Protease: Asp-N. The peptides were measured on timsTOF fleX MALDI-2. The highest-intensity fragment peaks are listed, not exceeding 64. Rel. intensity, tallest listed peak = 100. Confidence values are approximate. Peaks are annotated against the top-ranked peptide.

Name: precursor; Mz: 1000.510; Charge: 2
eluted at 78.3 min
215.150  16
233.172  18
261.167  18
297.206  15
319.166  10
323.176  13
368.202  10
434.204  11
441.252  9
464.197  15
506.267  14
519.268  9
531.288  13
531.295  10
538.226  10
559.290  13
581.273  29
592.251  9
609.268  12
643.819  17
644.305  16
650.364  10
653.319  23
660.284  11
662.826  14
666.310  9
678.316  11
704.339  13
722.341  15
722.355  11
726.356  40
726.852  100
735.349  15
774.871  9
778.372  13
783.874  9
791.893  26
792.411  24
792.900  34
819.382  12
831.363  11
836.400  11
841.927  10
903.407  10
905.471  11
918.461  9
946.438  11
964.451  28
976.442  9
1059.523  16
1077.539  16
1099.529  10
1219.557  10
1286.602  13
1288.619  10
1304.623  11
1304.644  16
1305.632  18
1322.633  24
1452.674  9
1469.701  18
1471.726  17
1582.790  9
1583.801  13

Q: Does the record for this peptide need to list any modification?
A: None to report.

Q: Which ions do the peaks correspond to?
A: y4 at 319.166, b5 at 559.290, b6 at 722.355, b7 at 836.400, b8 at 964.451, b9 at 1077.539, b12 at 1322.633, b13 at 1469.701, b14 at 1582.790, y10-H2O at 905.471, b6-H2O at 704.339, b7-NH3 at 819.382, b8-H2O at 946.438, b9-H2O at 1059.523, b12-H2O at 1304.623, b12-NH3 at 1305.632, b13-NH3 at 1452.674, a5 at 531.295, int(WYN) at 464.197, int(WYNQ) at 592.251, b14 13C at 1583.801

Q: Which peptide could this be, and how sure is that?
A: ITGTWYNQLGSTFIVTAGA
Reliability: confident, 99%

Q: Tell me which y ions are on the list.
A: y4.

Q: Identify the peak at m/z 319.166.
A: m/z 319.166 is identified as y4, representing the last 4 residues (TAGA), charge 1+.

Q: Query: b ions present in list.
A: b5, b6, b7, b8, b9, b12, b13 and b14.